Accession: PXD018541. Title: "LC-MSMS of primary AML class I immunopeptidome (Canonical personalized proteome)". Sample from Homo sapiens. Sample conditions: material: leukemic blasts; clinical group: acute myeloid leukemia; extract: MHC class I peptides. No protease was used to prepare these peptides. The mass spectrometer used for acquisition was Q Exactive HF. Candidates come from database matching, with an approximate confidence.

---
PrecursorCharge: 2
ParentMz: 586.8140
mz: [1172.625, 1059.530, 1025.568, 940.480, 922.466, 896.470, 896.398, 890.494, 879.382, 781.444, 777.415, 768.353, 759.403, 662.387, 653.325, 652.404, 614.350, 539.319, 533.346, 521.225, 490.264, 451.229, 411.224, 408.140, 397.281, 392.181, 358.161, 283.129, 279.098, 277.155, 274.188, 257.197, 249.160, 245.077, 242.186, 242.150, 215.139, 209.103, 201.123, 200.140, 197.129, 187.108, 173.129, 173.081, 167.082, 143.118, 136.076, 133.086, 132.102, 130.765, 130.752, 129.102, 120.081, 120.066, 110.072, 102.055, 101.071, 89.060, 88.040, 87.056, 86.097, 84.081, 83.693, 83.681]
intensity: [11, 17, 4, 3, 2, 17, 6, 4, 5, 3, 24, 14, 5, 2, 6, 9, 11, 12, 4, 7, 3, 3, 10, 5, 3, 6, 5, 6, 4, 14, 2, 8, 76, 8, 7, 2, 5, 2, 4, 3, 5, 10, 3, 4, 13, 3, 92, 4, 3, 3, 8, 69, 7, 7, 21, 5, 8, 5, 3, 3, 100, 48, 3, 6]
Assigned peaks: 84.081 Imm-K-NH3, 86.097 Imm-L/I, 88.040 Imm-D, 102.055 y1-H2O, 120.066 y1, 136.076 Imm-Y, 242.186 internal IK, 245.077 internal DE, 249.160 a2, 257.197 internal KK, 277.155 b2, 279.098 internal YD, 283.129 y2, 358.161 internal DEI, 392.181 b3, 408.140 internal YDE, 411.224 y3, 521.225 b4, 533.346 internal IKKY, 539.319 y4, 652.404 y5, 781.444 y6, 890.494 b7, 896.470 y7, 1059.530 y8, 1172.625 precursor
Sequence: LYDEIKKYT (99%)
Modifications: none; Intensity explained: 63%; Bonds covered: 8 of 8; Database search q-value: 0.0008; Source protein: ADP/ATP translocase 2 (SLC25A5, P05141); Taxon: Homo sapiens; Order taken from the database: none